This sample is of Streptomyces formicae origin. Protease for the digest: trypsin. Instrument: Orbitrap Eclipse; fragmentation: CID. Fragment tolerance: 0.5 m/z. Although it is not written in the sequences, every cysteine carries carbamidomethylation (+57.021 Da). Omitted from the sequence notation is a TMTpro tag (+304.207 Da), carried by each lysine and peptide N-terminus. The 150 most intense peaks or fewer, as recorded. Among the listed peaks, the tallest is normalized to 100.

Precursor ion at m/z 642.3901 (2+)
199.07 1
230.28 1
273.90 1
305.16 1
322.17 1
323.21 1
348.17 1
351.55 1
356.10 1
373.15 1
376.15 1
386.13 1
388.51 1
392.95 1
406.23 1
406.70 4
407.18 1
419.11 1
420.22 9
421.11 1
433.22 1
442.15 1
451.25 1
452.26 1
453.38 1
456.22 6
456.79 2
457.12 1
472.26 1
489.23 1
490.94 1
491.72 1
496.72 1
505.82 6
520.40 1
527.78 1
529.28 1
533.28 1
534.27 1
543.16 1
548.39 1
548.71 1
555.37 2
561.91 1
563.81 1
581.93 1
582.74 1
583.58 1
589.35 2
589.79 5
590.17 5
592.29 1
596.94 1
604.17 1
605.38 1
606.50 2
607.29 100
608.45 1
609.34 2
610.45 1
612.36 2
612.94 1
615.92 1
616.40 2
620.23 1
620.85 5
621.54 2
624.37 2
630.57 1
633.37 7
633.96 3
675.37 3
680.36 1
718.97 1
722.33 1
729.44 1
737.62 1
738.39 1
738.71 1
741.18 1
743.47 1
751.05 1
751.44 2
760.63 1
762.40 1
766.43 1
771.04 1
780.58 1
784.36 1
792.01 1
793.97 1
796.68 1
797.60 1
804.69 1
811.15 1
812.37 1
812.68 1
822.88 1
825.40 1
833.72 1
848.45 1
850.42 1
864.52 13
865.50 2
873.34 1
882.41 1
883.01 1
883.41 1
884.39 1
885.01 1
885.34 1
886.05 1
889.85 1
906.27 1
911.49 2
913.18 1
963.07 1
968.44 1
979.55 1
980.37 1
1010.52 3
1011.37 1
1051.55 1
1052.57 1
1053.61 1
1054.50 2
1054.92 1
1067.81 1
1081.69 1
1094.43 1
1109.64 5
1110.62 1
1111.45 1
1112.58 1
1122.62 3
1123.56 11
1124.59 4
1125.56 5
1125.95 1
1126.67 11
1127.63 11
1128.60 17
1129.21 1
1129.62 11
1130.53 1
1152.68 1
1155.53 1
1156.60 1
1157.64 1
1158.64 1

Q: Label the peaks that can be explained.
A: 406.70 b(5)²⁺, 420.22 b(1), 421.11 b(1) 13C, 456.22 b(6)²⁺, 505.82 b(7)²⁺, 555.37 b(8)²⁺, 633.37 parent-H2O²⁺, 675.37 b(4), 864.52 y(8), 865.50 y(8) 13C, 1010.52 b(7), 1011.37 b(7) 13C, 1109.64 b(8), 1110.62 b(8) 13C

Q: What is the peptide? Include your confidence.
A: DLAAHVVVR [0.99]

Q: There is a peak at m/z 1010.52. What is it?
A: The ion observed at m/z 1010.52 is b(7). It represents the first 7 residues (DLAAHVV), charge 1+.

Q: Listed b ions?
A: b1, b4, b5, b6, b7 and b8.

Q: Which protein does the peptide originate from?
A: Uncharacterized protein (KY5_2021, A0A291Q5P7), residues 34 to 42; the same sequence is also encoded elsewhere (other genes: 1).